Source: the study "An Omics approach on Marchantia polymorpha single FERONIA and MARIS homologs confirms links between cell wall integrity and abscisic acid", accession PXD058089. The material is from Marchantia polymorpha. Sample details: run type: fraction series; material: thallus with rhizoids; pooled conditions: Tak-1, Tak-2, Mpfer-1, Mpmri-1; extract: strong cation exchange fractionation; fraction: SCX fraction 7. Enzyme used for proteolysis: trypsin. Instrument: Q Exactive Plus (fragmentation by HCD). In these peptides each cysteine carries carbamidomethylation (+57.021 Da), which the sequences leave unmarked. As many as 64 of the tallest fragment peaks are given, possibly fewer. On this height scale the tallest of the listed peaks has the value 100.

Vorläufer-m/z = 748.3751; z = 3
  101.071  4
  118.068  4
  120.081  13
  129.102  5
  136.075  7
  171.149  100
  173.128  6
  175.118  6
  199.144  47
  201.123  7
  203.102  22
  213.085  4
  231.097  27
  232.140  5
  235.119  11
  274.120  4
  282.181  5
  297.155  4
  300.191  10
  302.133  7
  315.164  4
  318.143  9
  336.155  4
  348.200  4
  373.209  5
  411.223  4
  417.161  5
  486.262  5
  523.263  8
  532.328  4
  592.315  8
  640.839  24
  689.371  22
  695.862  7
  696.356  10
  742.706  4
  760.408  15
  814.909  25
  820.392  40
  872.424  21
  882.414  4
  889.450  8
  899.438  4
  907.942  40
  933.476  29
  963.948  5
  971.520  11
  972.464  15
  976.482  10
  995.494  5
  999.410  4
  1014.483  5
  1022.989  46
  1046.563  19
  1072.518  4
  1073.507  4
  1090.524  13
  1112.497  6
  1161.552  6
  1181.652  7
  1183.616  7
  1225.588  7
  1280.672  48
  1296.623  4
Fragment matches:
175.118: y1
523.263: y4
820.392: y7
933.476: y8
1046.563: y9
1183.616: y10
592.315: y10²⁺
1280.672: y11
640.839: y11²⁺
814.909: y14²⁺
872.424: y15²⁺
907.942: y16²⁺
972.464: y17²⁺
1022.989: y18²⁺
1072.518: y19²⁺
199.144: b2
300.191: b3
318.143: y5-NH3²⁺
695.862: y12-H2O²⁺
696.356: y12-NH3²⁺
899.438: y16-NH3²⁺
963.948: y17-NH3²⁺
1014.483: y18-NH3²⁺
282.181: b3-H2O
411.223: b4-H2O
171.149: a2
173.128: int VT-CO
201.123: int VT
203.102: int TE-CO
213.085: int TE-H2O
231.097: int TE
235.119: int PH
302.133: int TEA
348.200: int PHL
417.161: int TEAD
101.071: Imm-Q
136.075: Imm-Y
Matches:
1. VVTEADGYQPHLIAPEQGYR, probability 0.99
Modified residues: none; Error: +0.7 ppm; Bonds covered: 13 of 19; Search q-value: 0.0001; Residues the ladder does not order: G7-Q9, A14-E16, Q17-Y19
Likely interfering peptide: DKAPLPPGSFIPEK, 2+, precursor 748.41. Ions: b3 315.164, y3 373.209, y9 971.520, y11 1181.652